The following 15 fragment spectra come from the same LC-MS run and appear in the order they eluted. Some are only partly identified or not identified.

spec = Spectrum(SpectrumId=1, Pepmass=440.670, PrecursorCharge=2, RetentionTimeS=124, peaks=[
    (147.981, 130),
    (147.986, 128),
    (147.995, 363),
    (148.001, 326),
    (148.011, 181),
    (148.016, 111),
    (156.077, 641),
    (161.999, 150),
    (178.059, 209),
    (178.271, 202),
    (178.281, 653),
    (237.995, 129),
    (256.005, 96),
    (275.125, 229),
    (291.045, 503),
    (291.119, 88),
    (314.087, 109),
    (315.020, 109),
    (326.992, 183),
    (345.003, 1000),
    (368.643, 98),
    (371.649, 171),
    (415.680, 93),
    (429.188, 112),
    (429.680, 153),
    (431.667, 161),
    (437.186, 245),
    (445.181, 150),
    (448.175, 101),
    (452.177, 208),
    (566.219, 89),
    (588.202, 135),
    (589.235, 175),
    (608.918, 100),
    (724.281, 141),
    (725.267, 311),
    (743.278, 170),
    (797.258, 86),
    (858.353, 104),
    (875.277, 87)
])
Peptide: unknown

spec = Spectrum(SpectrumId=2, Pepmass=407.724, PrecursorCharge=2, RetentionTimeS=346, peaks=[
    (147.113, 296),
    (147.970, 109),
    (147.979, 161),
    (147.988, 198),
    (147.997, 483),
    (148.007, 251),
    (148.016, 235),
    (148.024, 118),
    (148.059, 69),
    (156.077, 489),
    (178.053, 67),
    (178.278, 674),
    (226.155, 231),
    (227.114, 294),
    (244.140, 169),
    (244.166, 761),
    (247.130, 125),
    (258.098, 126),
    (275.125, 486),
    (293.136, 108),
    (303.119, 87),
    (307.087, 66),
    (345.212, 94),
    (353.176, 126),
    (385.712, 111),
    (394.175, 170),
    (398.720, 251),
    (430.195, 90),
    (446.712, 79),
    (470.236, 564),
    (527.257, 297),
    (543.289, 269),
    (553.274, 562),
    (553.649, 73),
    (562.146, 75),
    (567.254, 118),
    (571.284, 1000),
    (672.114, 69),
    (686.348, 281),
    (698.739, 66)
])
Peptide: SRPETPK
Assignment confidence: tentative
Marked peaks: 571.284 is b5, 244.166 is y2, 470.236 is b4, 553.274 is b5-H2O, 147.113 is y1, 227.114 is b2-NH3, 543.289 is a5, 398.720 is precursor-H2O 2+, 226.155 is y2-H2O, 244.140 is b2, 345.212 is y3

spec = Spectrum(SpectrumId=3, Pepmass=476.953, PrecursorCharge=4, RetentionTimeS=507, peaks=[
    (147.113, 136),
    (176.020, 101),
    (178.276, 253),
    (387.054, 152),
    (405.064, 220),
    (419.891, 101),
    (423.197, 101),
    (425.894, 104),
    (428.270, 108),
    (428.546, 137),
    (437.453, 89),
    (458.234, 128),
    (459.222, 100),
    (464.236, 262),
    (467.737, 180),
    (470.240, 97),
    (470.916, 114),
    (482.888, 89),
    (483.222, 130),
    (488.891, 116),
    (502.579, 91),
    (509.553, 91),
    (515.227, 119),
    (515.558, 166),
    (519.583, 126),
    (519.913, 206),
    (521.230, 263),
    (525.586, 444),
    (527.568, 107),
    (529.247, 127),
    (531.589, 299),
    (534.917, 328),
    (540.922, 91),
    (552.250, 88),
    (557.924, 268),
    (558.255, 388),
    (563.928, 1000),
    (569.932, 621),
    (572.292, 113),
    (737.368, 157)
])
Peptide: unassigned

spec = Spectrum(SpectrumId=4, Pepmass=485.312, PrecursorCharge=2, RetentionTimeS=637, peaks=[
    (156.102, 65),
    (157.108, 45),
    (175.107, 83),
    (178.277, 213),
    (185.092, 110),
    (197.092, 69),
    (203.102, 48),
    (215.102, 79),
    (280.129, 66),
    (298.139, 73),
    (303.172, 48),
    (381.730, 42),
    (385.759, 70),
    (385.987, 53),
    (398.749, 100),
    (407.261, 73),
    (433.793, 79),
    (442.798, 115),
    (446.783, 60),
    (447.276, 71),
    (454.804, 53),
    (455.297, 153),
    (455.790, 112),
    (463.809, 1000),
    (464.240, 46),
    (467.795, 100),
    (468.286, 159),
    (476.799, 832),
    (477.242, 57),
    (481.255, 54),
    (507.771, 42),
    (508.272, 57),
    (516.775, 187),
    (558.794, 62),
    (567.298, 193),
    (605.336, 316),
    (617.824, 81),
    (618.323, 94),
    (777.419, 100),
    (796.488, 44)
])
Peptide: unassigned

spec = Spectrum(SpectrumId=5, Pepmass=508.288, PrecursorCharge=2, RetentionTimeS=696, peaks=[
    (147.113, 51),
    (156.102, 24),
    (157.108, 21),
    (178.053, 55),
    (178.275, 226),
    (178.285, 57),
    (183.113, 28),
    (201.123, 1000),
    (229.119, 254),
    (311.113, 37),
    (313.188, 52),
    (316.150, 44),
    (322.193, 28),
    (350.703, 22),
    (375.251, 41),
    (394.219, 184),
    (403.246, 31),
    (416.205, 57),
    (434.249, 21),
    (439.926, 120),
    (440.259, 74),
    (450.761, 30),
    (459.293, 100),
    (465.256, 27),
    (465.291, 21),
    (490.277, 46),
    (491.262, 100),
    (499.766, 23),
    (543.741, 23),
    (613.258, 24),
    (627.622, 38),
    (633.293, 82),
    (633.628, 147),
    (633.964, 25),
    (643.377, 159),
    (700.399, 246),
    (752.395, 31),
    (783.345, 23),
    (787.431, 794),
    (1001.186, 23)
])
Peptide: unidentified

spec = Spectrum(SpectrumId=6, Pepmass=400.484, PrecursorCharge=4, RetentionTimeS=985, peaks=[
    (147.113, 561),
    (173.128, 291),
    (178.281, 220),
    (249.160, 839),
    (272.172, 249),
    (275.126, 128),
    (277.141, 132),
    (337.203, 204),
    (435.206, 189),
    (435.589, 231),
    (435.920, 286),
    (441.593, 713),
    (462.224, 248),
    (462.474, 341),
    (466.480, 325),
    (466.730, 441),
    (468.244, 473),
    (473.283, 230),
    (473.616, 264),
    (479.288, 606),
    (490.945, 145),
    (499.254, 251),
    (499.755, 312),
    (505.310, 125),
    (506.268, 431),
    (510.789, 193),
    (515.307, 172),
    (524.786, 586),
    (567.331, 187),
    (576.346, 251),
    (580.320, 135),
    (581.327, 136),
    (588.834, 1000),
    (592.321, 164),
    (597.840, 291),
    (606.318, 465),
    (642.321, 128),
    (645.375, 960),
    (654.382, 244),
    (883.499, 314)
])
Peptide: YLHRPSRTAELKK
Assignment confidence: good
Calculated monoisotopic mass: 1597.9053 Da; Bonds covered: 5 of 12; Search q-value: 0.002; Residues the ladder does not order: H3-R4, P5-E10, L11-K12
Marked peaks: 249.160 is a2, 441.593 is y11 3+, 479.288 is y12 3+, 147.113 is y1, 606.318 is b10 2+, 515.307 is y9 2+, 642.321 is internal-PSRTAE

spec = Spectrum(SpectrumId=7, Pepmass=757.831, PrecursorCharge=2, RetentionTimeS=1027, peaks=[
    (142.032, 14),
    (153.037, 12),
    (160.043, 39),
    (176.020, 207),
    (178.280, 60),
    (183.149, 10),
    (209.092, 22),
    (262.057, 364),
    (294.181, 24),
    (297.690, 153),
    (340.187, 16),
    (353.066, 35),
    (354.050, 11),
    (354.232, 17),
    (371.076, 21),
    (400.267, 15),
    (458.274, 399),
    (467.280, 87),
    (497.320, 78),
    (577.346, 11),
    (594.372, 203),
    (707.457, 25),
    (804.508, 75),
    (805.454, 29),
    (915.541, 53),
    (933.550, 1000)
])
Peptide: no peptide assigned

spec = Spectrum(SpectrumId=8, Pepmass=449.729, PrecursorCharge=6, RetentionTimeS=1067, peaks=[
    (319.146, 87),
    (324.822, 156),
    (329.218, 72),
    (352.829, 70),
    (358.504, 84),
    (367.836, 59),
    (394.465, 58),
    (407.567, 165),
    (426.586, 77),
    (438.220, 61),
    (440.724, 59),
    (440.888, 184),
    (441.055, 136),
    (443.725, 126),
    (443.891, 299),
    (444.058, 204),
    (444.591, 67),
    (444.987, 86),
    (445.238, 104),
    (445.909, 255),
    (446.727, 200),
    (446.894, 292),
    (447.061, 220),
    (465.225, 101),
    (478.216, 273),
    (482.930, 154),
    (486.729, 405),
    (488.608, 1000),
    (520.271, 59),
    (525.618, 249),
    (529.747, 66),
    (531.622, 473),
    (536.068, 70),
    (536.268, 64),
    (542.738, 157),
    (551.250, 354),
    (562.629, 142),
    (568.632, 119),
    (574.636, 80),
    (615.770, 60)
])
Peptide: none found

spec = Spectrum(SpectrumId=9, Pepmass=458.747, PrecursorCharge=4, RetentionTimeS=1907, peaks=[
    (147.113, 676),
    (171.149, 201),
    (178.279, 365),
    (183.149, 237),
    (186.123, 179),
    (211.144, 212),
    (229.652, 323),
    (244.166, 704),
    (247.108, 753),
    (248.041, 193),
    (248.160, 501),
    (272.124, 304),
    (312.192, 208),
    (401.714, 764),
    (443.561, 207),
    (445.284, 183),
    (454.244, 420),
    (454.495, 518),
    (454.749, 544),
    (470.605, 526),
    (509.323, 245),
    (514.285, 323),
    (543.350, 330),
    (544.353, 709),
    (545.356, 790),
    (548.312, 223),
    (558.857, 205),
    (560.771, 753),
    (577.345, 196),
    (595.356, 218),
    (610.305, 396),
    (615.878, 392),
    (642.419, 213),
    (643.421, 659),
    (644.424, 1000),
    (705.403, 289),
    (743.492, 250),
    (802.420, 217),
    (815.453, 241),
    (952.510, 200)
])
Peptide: QYMGNRFIQVHPITK
Assignment confidence: fair
Marked peaks: 560.771 is b9-H2O 2+, 147.113 is y1, 454.749 is precursor-H2O 4+ 13C2, 470.605 is y12 3+, 454.495 is precursor-H2O 4+ 13C, 248.160 is y2, 454.244 is precursor-H2O 4+, 610.305 is b10-H2O 2+, 229.652 is y4 2+, 514.285 is y13 3+, 705.403 is y12 2+, 595.356 is y5, 312.192 is internal-PIT, 577.345 is y5-H2O

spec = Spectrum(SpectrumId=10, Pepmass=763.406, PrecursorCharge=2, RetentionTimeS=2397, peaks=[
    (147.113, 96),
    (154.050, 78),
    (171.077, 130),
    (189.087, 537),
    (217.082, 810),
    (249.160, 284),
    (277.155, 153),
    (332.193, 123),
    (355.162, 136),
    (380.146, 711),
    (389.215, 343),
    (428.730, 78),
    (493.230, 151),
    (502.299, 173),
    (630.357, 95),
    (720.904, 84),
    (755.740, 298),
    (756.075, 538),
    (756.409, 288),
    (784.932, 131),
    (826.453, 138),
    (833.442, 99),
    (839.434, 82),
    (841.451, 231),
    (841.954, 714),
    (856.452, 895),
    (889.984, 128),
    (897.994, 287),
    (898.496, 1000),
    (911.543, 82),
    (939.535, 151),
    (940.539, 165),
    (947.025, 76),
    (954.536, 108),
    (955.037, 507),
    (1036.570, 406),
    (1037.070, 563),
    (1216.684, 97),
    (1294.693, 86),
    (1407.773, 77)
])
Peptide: unknown
Several fragments fit a peptide of similar m/z: SEYLLNQNLRSIPEQLGGQK (3+), giving 147.113 is y1, 217.082 is b2, 332.193 is y3, 380.146 is b3, 389.215 is y4, 493.230 is b4, 502.299 is y5, 630.357 is y6, 856.452 is y8

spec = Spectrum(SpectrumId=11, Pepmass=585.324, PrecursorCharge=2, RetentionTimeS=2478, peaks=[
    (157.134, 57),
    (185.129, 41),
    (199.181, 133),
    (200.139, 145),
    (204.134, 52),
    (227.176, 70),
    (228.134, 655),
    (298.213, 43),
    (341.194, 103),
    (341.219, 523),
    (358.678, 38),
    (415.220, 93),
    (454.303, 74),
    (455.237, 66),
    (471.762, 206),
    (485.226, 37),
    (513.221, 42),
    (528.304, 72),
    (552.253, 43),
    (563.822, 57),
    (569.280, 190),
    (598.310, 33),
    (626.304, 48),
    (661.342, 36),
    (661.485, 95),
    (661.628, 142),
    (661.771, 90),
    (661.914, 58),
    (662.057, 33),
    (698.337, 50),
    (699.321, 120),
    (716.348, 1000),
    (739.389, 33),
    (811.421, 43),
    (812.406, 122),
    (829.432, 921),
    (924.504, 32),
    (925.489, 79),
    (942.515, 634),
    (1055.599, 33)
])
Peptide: GVALIFNHER[Methyl]
Assignment confidence: fair
Also possible: GVALIFNHE[Methyl]R [speculative]
Localization is not certain.
Species: Mus musculus
Marked peaks (first sequence): 716.348 is y5, 829.432 is y6, 228.134 is b3, 942.515 is y7, 341.219 is b4, 471.762 is y7 2+, 569.280 is y4, 200.139 is a3, 199.181 is internal-LI-CO, 812.406 is y6-NH3, 699.321 is y5-NH3, 415.220 is y6 2+, 925.489 is y7-NH3, 454.303 is b5, 227.176 is internal-LI, 455.237 is y3, 157.134 is internal-AL-CO, 698.337 is y5-H2O, 298.213 is internal-ALI, 552.253 is y4-NH3, 811.421 is y6-H2O, 185.129 is internal-AL, 358.678 is y5 2+, 924.504 is y7-H2O

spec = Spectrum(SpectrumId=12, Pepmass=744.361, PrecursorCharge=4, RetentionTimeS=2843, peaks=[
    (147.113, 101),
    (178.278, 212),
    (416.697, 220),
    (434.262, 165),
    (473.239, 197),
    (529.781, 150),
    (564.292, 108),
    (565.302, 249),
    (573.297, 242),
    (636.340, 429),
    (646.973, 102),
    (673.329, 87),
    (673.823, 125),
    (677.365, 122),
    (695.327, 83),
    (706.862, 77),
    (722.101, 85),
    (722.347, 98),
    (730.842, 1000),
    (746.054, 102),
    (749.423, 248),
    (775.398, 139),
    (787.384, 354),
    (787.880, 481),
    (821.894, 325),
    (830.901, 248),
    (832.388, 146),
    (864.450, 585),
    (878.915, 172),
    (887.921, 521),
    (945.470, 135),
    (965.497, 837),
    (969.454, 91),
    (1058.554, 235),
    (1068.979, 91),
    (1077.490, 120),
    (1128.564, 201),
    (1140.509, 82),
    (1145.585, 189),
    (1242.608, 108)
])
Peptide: no reliable match

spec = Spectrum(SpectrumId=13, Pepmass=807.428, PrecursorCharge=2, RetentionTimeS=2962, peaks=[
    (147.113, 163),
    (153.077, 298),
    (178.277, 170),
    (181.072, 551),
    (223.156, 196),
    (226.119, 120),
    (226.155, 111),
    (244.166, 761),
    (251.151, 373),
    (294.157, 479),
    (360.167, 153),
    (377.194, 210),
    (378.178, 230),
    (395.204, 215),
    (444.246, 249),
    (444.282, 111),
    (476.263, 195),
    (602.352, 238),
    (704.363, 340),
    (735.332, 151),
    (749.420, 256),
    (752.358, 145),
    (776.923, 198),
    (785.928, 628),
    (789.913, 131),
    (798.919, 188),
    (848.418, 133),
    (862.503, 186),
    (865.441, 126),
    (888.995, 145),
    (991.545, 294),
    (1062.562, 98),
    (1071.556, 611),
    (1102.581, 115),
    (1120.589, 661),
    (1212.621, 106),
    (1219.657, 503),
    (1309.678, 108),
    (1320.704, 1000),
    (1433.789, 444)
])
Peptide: unidentified

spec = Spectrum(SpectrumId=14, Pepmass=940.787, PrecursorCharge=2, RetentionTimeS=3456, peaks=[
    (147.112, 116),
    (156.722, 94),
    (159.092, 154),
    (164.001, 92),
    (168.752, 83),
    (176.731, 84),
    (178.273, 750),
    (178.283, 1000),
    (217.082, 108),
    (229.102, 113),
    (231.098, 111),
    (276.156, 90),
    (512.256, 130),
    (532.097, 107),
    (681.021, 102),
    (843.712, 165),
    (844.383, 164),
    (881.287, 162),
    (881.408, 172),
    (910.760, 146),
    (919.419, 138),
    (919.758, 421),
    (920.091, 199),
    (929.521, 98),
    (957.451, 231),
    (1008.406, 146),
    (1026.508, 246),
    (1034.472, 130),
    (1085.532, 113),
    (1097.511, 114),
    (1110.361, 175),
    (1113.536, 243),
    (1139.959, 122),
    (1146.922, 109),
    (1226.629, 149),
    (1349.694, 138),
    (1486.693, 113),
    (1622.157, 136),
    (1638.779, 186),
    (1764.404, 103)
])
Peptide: none found

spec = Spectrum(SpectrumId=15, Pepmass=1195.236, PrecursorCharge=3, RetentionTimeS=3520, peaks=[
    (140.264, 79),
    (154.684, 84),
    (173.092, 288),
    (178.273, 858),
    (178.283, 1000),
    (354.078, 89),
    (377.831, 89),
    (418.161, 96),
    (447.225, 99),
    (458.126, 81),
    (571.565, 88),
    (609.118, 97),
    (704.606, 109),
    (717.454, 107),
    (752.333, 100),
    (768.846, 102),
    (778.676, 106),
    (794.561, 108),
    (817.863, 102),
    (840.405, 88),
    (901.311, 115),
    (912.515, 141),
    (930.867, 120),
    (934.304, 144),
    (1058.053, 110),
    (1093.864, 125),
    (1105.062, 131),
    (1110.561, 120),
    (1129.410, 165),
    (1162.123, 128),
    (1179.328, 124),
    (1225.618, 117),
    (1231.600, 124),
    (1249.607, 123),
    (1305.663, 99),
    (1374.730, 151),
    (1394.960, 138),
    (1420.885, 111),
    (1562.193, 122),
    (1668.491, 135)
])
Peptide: unknown

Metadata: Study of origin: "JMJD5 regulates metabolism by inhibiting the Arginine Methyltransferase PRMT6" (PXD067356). Organisms in this study: Homo sapiens and Mus musculus. The study asks how the dioxygenase JMJD5 acts on its targets and identifies arginine hydroxylation of ISY1, which then inhibits PRMT6. These runs analyse ISY1 in the presence of wild-type or catalytically dead JMJD5, in triplicate, presumably to detect the JMJD5-dependent hydroxylation. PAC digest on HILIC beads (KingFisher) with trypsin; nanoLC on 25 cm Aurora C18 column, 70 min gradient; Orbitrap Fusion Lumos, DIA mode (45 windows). Sample conditions: genotype: JMJD5 catalytically dead mutant. Digest: trypsin. Setup: Orbitrap Fusion Lumos, HCD.